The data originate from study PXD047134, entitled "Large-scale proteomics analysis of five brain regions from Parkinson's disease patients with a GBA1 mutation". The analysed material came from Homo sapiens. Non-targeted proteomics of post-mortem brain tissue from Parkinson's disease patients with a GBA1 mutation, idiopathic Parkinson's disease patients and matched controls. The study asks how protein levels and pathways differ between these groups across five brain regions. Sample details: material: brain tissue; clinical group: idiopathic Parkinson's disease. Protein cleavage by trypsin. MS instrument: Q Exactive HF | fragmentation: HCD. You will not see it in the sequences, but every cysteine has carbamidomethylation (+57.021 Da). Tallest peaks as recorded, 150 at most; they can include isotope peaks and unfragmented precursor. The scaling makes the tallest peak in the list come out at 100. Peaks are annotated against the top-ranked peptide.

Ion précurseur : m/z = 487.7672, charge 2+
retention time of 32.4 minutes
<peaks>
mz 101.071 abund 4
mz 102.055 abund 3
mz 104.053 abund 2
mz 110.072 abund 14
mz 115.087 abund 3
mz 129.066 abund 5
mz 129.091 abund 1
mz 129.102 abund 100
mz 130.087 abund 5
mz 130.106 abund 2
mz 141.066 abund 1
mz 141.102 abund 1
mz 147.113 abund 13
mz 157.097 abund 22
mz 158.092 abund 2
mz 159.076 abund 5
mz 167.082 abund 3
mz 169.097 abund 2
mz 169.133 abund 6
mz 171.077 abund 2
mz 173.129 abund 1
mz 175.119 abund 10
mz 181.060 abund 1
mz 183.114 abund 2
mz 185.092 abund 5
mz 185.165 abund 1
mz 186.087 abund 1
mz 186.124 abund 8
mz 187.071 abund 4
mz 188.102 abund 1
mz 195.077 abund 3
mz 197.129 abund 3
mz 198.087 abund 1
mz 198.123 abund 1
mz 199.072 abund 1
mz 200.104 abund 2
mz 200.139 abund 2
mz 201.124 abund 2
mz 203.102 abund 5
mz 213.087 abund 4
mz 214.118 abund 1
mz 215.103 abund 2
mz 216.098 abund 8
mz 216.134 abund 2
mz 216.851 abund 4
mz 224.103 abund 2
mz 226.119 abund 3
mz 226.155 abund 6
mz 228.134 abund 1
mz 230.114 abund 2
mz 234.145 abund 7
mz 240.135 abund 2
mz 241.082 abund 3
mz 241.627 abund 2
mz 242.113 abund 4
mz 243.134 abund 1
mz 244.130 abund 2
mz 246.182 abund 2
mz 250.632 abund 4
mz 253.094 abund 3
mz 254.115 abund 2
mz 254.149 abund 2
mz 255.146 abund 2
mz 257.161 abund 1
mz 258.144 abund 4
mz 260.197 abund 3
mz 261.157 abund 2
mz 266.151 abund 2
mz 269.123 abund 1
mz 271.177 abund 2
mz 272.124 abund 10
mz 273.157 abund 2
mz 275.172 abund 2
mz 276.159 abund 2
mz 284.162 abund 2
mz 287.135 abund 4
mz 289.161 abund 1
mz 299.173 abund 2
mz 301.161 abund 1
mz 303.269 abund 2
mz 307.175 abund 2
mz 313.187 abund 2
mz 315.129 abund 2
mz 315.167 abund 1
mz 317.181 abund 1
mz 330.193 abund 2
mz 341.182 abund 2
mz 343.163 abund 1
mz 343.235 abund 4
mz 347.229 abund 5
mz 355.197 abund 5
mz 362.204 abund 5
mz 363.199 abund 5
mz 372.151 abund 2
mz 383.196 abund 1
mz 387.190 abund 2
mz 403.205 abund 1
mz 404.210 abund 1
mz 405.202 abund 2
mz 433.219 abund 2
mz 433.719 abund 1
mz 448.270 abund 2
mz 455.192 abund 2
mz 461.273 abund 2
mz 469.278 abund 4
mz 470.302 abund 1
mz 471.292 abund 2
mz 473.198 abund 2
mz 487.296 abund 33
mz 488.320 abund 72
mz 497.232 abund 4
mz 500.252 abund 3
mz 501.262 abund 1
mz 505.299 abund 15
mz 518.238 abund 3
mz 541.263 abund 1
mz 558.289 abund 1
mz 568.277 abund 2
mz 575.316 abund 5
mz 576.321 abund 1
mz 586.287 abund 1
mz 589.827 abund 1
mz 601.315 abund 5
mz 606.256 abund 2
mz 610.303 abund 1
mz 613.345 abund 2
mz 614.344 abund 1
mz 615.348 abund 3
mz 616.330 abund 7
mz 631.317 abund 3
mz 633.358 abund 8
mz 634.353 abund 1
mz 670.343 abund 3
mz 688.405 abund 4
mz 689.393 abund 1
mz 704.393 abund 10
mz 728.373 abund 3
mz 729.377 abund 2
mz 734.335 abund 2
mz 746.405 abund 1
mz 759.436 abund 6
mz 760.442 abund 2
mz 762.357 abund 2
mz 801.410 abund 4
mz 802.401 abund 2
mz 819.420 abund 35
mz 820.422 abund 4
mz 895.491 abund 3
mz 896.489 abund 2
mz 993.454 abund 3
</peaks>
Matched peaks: 147.113 [y1 +K], 275.172 [y2 +Q], 362.204 [y3 +S], 461.273 [y4 +V], 575.316 [y5 +N], 688.405 [y6 +L], 759.436 [y7 +A], 216.098 [b2 +TN], 287.135 [b3 +A], 129.102 [y1-H2O], 130.087 [y1-NH3], 257.161 [y2-H2O], 258.144 [y2-NH3], 558.289 [y5-NH3], 198.087 [b2-H2O], 199.072 [b2-NH3], 269.123 [b3-H2O], 383.196 [b4-NH3], 497.232 [b5-NH3], 188.102 [a2], 101.071 [immonium Q], 130.106 [y1-H2O 13C], 576.321 [y5 13C], 760.442 [y7 13C]
Possible peptides: {"TNALNVSQK": "very likely"}
Modified residues: none
Molecular formula: C40H71N13O15
Calculated monoisotopic mass: 973.5193 Da
Mass error: +0.6 ppm
Share of listed intensity explained: 26%
From protein: BRISC and BRCA1-A complex member 1 (BABAM1, Q9NWV8)
Species: Homo sapiens
Measured neutral mass: 973.520 Da
Residues the ladder does not order: T1-N2
Likely also present: GVDAQGTLSK [z=2] - 157.097 [b2], 234.145 [y2], 272.124 [b3], 343.163 [b4], 347.229 [y3], 505.299 [y5], 633.358 [y6], 704.393 [y7], 819.420 [y8]